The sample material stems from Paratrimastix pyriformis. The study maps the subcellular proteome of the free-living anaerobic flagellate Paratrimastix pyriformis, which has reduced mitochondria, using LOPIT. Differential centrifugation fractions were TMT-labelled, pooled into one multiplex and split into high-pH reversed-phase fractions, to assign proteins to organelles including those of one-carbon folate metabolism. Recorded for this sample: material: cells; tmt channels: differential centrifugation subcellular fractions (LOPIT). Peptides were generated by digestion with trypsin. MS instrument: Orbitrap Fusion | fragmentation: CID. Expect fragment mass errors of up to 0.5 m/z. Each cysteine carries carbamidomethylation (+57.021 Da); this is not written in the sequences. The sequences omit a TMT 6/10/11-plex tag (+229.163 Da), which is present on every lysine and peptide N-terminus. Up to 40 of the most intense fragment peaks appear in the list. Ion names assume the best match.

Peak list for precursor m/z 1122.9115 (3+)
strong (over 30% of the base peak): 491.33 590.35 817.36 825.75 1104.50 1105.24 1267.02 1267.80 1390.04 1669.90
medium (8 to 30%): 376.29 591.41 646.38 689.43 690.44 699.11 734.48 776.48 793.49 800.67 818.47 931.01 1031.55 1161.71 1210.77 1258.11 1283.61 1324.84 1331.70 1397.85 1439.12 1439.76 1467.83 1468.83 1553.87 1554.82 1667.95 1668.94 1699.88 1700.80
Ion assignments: 825.75 b_13-H2O^2; 817.36 y_5; 1267.02 b_20-H2O^2; 491.33 y_2; 590.35 y_3; 1104.50 b_17^2; 689.43 y_4; 793.49 b_5; 818.47 y_5 isotope; 1439.76 a_11; 1668.94 b_13 isotope; 376.29 y_1; 1667.95 b_13; 1700.80 y_12 isotope; 1699.88 y_12; 1467.83 b_11; 1468.83 b_11 isotope; 1439.12 b_23^2; 699.11 b_10^2; 1283.61 b_9; 646.38 b_4; 690.44 y_4 isotope; 591.41 y_3 isotope; 1031.55 y_7; 734.48 b_11^2
Potential peptides:
* TSNNFPTEYLATVFDNYETLQVVDK [very strong]
Mods: only the fixed ones
Molecular formula: C147[13C]8H234N32[15N]2O49
Theoretical neutral mass: 3365.7073 Da
Precursor mass error: +1.6 ppm
Share of listed intensity explained: 64%
Cleavages seen: 13 of 24
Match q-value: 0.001
Source protein: Rho-related protein rac1A (PAPYR_7226, A0ABQ8UJ44)
Position in protein: 32-56
Organism: Paratrimastix pyriformis
Order taken from the database: T1-N4, P6-Y9, T12-V13, F14-Y17, T19-L20